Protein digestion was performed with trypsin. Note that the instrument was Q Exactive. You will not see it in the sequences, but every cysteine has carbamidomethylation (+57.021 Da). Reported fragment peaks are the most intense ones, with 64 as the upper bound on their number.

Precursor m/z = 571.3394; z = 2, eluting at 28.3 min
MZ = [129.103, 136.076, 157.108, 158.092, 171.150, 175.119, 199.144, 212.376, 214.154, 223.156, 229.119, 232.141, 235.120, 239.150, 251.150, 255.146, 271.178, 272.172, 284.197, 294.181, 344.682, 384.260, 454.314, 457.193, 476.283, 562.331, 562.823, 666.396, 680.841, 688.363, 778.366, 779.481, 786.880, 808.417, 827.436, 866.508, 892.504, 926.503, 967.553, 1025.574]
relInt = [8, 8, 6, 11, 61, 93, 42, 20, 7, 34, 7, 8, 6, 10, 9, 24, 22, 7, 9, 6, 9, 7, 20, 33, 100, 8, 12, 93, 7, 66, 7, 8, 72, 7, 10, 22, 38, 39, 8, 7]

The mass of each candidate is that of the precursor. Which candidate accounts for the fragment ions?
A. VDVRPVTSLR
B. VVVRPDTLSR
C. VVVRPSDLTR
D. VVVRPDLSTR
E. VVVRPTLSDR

Best fit: D

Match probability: 99%
Ion assignments:
y1-H2O: 157.108
y1-NH3: 158.092
a2: 171.150
y1: 175.119
b2: 199.144
int DL: 229.119
y6^2: 344.682
b4: 454.314
y4: 476.283
precursor-H2O^2: 562.331
precursor-NH3^2: 562.823
b6: 666.396
y6: 688.363
b7: 779.481
y7-NH3: 827.436
b8: 866.508
y8-NH3: 926.503
b9: 967.553
y9-NH3: 1025.574